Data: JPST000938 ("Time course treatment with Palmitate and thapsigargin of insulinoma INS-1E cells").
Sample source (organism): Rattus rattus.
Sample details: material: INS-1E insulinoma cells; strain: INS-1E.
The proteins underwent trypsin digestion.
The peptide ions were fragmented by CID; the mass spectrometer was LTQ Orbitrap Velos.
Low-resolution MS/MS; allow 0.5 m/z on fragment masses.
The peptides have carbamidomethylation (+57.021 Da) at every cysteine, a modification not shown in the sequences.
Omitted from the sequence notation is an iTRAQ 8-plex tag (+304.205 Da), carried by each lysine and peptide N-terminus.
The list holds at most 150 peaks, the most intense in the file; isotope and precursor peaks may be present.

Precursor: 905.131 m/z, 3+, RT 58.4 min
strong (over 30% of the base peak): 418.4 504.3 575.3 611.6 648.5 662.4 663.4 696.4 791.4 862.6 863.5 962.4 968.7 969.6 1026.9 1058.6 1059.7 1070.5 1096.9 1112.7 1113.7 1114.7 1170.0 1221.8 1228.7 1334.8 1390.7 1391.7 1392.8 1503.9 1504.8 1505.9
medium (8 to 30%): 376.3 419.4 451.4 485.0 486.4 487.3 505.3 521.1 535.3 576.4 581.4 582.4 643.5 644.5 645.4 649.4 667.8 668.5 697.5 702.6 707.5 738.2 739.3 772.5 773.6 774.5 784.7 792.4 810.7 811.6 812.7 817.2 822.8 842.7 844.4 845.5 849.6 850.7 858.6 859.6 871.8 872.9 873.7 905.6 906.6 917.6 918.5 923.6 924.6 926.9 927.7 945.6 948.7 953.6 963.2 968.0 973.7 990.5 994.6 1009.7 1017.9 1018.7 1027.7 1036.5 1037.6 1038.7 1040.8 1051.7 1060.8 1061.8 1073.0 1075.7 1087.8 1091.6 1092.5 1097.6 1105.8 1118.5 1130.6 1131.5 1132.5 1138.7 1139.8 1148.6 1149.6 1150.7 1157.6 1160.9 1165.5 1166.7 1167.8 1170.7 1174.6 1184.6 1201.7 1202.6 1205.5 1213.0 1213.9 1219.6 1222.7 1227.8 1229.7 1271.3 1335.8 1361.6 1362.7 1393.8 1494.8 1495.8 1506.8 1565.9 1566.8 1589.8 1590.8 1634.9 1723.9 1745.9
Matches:
#1 TELPLSLYLCAGTQAESAQSNR - 99%
Mods: only the fixed ones
Formula: C108[13C]7H189N32[15N]O40S
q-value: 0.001
Protein match: Glutamate-rich WD repeat-containing protein 1 (Grwd1, Q5XI13)
Residues: 81-102
Measured neutral mass: 2712.371 Da
Order not shown by the fragments: T1-E2, P4-L5, Q14-A15, S20-R22
Fragment assignments: 962.4 [b15^2+], 862.6 [b13^2+ or y8], 662.4 [y6], 791.4 [y7], 1058.6 [b7], 1096.9 [b18-H2O^2+], 1026.9 [b16^2+], 1334.8 [b9], 648.5 [b3], 504.3 [y4], 1221.8 [b8], 575.3 [y5], 1170.0 [b19^2+], 1059.7 [b7 isotope], 1070.5 [b17^2+], 663.4 [y6 isotope], 1335.8 [b9 isotope], 1148.6 [y11], 792.4 [y7 isotope], 1222.7 [b8 isotope], 376.3 [y3], 858.6 [b5], 990.5 [y9], 1565.9 [b11], 844.4 [y8-H2O], 1566.8 [b11 isotope], 945.6 [b6], 649.4 [b3 isotope], 1149.6 [y11 isotope], 535.3 [b2], 1091.6 [y10], 576.4 [y5 isotope], 1105.8 [b18^2+], 859.6 [b5 isotope], 1219.6 [y12], 917.6 [a6 or b14-H2O^2+], 505.3 [y4 isotope], 1723.9 [b13]